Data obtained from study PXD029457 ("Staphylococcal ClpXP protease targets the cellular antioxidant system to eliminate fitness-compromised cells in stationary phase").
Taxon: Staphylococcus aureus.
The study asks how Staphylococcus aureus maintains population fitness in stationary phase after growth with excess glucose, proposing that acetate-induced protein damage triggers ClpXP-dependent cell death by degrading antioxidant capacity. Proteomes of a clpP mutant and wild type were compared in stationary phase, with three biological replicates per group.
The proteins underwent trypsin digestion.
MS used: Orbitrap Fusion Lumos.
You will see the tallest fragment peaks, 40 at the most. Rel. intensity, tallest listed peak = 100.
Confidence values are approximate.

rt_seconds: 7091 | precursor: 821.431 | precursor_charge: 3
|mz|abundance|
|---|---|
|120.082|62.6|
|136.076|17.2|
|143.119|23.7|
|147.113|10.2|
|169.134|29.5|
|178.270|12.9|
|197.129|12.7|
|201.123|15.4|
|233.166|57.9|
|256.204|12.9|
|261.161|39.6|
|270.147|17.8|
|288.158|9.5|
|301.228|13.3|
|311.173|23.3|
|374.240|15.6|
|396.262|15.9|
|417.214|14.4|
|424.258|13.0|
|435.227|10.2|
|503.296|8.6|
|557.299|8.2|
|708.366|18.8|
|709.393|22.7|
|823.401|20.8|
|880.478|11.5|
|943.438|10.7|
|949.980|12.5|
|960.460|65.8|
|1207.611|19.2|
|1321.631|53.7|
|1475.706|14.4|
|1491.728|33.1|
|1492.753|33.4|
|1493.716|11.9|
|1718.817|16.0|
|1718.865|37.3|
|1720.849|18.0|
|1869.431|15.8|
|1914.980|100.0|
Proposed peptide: FLSSLPVGGLGLDFVHDNGYNLK
Confidence: 0.50
Competing matches: FLSSLPVGGIGLDFVHDNGYNLK [0.50]
Leucine and isoleucine cannot be told apart here.
Fragment assignments (top candidate): 120.082 = Imm-F; 136.076 = Imm-Y; 147.113 = y1; 169.134 = internal-PV-CO; 197.129 = internal-PV; 201.123 = internal-LS; 233.166 = a2; 261.161 = b2; 270.147 = internal-LSS-H2O; 288.158 = internal-LSS; 311.173 = internal-PVGG; 374.240 = y3; 417.214 = b4-H2O; 424.258 = internal-PVGGL; 435.227 = b4; 708.366 = y6; 823.401 = y7; 943.438 = y8-NH3; 960.460 = y8; 1321.631 = y11; 1491.728 = y13; 1718.865 = y16; 1914.980 = y18